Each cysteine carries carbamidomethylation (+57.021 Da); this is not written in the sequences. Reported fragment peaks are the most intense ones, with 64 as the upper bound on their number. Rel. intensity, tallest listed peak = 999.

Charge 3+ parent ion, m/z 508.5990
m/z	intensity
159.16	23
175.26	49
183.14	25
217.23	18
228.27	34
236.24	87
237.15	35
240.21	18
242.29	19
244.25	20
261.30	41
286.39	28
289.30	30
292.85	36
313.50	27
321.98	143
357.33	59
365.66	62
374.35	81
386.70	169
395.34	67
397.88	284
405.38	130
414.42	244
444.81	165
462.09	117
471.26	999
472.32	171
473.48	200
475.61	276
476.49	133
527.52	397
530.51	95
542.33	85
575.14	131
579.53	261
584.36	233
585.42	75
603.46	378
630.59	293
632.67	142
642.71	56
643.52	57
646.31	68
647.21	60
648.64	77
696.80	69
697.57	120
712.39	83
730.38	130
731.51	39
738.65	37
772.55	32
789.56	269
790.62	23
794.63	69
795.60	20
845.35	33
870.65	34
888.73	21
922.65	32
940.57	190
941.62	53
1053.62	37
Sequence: [Delta:H(2)C(2)]-AASQGSDSPLLPAQR, probability 0.75
Neutral mass: 1522.775 Da
Fragment annotation: y1 +R = 175.26, y3 +AQ = 374.35, y4 +P = 471.26, y4++ = 236.24, y5 +L = 584.36, y5++ = 292.85, y6 +L = 697.57, y7 +P = 794.63, y7++ = 397.88, y10++ +SDS = 542.33, b7 = 643.52, b8 +S = 730.38, b8++ = 365.66, b9++ +P = 414.42, b10 +L = 940.57, b11 +L = 1053.62, b11++ = 527.52, b8-H2O = 712.39, b9-H2O++ = 405.38, a3 = 228.27, y4 M+1 = 472.32, y5 M+1 = 585.42, b8 M+1 = 731.51, y7 M+1 = 795.60, b10 M+1 = 941.62

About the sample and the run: Species sampled: Homo sapiens. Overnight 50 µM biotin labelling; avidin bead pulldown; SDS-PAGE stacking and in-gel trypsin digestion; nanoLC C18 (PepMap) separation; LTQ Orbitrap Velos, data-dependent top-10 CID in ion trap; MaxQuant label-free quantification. The peptides result from digestion with trypsin. Mass spectrometer: LTQ Orbitrap Velos. MS2 resolution: low (0.5 m/z tolerance).